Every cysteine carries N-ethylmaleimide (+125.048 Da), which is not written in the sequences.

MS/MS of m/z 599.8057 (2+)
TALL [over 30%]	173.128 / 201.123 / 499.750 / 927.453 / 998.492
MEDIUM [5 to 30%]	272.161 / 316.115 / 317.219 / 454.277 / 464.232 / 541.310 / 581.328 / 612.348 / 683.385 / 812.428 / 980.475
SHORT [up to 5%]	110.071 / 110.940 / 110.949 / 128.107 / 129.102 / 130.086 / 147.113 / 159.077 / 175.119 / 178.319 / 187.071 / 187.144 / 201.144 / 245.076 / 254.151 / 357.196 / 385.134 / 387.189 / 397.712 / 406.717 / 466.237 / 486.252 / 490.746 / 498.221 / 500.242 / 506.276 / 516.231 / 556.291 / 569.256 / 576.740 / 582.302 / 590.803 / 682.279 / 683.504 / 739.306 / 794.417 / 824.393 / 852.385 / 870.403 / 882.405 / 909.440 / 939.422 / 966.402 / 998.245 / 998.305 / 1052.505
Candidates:
#1 SIADEAASHGLK (prob. 0.99)
Formula: C50H83N15O19
Neutral mass: 1197.597 Da
Peptide ends: one end was not made by the enzyme
Stretches of unproven order: none
Fragment annotation:
m/z 110.071: imm. H
m/z 129.102: y1-H2O
m/z 130.086: y1-NH3
m/z 147.113: y1
m/z 159.077: int(AS)
m/z 173.128: a2
m/z 187.071: int(AD)
m/z 201.123: b2
m/z 245.076: int(DE)
m/z 254.151: b3-H2O
m/z 272.161: b3
m/z 316.115: int(ADE)
m/z 317.219: y3
m/z 387.189: b4
m/z 397.712: y8-H2O++
m/z 406.717: y8++
m/z 454.277: y4
m/z 464.232: y9++
m/z 490.746: y10-H2O++
m/z 498.221: b5-H2O
m/z 499.750: y10++
m/z 516.231: b5
m/z 541.310: y5
m/z 556.291: y11++
m/z 569.256: b6-H2O
m/z 590.803: precursor-H2O++
m/z 612.348: y6
m/z 683.385: y7
m/z 794.417: y8-H2O
m/z 812.428: y8
m/z 882.405: b9
m/z 909.440: y9-H2O
m/z 927.453: y9
m/z 939.422: b10
m/z 980.475: y10-H2O
m/z 998.492: y10
m/z 1052.505: b11

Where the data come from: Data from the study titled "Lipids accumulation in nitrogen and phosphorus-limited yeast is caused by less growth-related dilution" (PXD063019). The study covers Yarrowia lipolytica and Rhodotorula toruloides. Digestion of the proteins employed trypsin. The fragmentation method was HCD.